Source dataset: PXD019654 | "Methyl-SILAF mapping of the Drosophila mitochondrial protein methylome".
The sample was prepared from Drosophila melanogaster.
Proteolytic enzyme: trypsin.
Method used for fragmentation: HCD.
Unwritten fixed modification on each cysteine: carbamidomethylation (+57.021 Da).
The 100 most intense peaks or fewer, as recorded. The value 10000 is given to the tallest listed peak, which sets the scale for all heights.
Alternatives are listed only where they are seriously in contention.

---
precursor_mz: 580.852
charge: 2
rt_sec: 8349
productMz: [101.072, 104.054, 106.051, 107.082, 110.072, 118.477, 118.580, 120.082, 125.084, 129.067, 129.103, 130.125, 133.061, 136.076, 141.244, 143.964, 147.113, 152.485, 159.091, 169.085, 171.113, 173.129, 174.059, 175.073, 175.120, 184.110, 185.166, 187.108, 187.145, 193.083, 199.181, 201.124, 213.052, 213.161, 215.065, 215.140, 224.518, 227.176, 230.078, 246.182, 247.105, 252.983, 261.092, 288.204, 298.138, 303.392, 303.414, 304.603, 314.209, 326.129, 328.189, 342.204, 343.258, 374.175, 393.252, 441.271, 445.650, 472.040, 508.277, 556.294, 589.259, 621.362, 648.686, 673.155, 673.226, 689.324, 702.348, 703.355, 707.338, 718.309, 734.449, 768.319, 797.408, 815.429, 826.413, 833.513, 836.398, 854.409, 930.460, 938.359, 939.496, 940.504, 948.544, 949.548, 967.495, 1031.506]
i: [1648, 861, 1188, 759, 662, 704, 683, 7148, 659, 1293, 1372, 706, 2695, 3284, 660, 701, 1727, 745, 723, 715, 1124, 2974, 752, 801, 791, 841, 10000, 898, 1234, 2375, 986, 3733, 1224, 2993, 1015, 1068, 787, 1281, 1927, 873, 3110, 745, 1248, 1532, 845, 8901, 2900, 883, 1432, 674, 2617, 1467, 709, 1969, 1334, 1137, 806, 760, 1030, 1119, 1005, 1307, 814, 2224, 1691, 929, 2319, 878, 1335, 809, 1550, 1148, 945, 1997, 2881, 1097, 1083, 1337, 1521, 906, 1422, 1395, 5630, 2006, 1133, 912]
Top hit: VIDVLLDFVK 99%
Molecular formula: C56H93N11O15
Theoretical neutral mass: 1159.6853 Da
Explained intensity: 30%
Cleavages seen: 8 of 9
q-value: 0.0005
Protein: Glutamate decarboxylase (Gad1, P20228)
Location: 40-49
Organism: Drosophila melanogaster
Precursor neutral mass: 1159.689 Da
Residues whose order the peaks leave open: V1-I2
Peak labels: immonium F 120.082; y1-H2O 129.103; y1 147.113; a2 185.166; b2 213.161; y2 246.182; b3 328.189; internal LLD 342.204; y3 393.252; internal IDVL 441.271; y4 508.277; y5 621.362; y6 734.449; y7 833.513; y8 948.544; y8 M+1 949.548